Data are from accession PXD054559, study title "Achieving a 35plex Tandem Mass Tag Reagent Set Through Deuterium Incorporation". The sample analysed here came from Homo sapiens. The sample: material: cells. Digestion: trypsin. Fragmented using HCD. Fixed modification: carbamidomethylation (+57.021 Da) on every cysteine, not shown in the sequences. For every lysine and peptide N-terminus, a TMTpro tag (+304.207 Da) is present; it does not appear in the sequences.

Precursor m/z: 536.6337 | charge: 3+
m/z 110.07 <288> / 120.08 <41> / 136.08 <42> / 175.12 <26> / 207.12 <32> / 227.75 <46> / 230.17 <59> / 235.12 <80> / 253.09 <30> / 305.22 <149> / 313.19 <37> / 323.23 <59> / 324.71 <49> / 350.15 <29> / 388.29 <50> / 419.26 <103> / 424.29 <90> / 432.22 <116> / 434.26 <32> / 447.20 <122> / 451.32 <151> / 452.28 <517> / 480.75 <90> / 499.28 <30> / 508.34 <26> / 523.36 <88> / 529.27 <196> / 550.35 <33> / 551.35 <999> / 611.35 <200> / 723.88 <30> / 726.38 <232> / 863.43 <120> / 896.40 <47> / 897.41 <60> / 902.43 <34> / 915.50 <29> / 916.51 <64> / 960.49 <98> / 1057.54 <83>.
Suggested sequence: FVPPHDCK - 0.99
PTMs: only the fixed ones
Chemical formula: C61[13C]14H116N14[15N]4O18S
Precursor error: +0.4 ppm
Backbone bonds with an ion: 7 of 7
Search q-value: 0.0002
Source protein: Kinesin-like protein KIF1C (KIF1C, O43896)
Location: 969-976
Taxon: Homo sapiens
Observed mass: 1606.879 Da
Fragment ions: 451.32 [y1] | 611.35 [y2] | 726.38 [y3] | 863.43 [y4] | 432.22 [y4^2] | 960.49 [y5] | 480.75 [y5^2] | 1057.54 [y6] | 529.27 [y6^2] | 452.28 [b1] | 551.35 [b2] | 499.28 [b6^2] | 424.29 [a1] | 523.36 [a2] | 207.12 [internal-PH-28] | 235.12 [internal-PH] | 253.09 [internal-HD] | 350.15 [internal-PHD] | 447.20 [internal-PPHD] | 110.07 [immonium H] | 120.08 [immonium F] | 305.22 [intact tag]